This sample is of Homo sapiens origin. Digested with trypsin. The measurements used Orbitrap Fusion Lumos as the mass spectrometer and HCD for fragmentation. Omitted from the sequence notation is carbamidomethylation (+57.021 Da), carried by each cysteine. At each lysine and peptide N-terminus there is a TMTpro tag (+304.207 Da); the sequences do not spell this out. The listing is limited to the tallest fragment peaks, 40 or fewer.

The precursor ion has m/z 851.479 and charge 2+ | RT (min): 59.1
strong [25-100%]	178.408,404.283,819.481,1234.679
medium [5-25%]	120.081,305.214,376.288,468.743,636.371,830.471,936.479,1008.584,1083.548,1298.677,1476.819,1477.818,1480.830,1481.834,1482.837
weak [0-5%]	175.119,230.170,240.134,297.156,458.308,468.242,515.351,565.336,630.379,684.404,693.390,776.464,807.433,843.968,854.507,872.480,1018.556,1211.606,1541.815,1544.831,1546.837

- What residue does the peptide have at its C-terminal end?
  Arginine (R).

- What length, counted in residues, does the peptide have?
  Residue count: 13.

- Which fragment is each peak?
  175.12 (y1 +R) | 458.31 (y4 +AVL) | 684.40 (y6 +PE) | 854.51 (y8 +GL) | 1298.68 (y12) | 404.28 (b1 +V) | 630.38 (b3 +PE) | 1018.56 (b7) | 1008.58 (y10-CH4SO) | 1234.68 (y12-CH4SO) | 376.29 (a1) | 819.48 (parent-CH4SO^2) | 305.21 (tag ion)

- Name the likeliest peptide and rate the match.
  VPEAM[Oxidation]GLPEAVLR
Probability correct: 0.99

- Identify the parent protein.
  Inositol 1,4,5-trisphosphate receptor-interacting protein (ITPRIP, Q8IWB1), residues 484 to 496.

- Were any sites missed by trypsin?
  None.